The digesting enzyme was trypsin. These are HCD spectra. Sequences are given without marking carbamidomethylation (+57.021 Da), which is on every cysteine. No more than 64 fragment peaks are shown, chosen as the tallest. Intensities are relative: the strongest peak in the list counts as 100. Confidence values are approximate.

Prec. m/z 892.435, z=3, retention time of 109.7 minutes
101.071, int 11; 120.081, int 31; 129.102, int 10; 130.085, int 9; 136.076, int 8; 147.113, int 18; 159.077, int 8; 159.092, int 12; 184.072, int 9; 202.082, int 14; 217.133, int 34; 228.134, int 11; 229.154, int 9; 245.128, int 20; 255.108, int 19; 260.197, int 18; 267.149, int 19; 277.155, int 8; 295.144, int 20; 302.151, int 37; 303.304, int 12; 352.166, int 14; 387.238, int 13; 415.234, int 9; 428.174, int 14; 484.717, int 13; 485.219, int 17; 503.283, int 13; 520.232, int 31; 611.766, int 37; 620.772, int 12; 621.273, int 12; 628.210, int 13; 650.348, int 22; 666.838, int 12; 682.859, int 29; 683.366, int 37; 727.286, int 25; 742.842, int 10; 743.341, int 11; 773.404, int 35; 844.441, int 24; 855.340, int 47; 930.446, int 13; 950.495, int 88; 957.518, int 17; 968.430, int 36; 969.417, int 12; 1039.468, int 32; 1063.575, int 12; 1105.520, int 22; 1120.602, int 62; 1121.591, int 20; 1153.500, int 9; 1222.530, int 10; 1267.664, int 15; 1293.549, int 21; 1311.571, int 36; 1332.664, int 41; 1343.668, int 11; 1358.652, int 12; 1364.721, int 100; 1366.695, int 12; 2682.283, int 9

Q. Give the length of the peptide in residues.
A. Peptide length = 26 residues.

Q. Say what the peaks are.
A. 101.071 is imm(Q) | 120.081 is imm(F) | 129.102 is y1-H2O | 130.085 is y1-NH3 | 147.113 is y1 | 159.077 is internal SA | 184.072 is internal NS-H2O | 202.082 is internal NS | 217.133 is internal PF-CO | 228.134 is internal VQ | 245.128 is internal PF | 260.197 is y2 | 302.151 is internal PFG | 415.234 is internal PFGL | 428.174 is b7++ | 484.717 is b8++ | 503.283 is y5 | 520.232 is b9++ | 611.766 is b11-H2O++ | 620.772 is b11++ | 621.273 is b11++ isotope | 628.210 is b5 | 650.348 is y6 | 682.859 is y14++ | 683.366 is y14++ isotope | 727.286 is b6 | 855.340 is b7 | 950.495 is y10 | 968.430 is b8 | 1039.468 is b9 | 1063.575 is y11 | 1120.602 is y12 | 1153.500 is b10 | 1222.530 is b11-H2O | 1267.664 is y13 | 1293.549 is b12-H2O | 1311.571 is b12 | 1364.721 is y14

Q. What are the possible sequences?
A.
1. NTDHCVQLANSAPFGLGGSVFGADIK: high
Looks chimeric with: FFGTPDYLAPETIEGK/2 at m/z 892.94, with 295.144 is b2 | 352.166 is b3 | 773.404 is y7 | 844.441 is y8 | 957.518 is y9 | 1332.664 is y12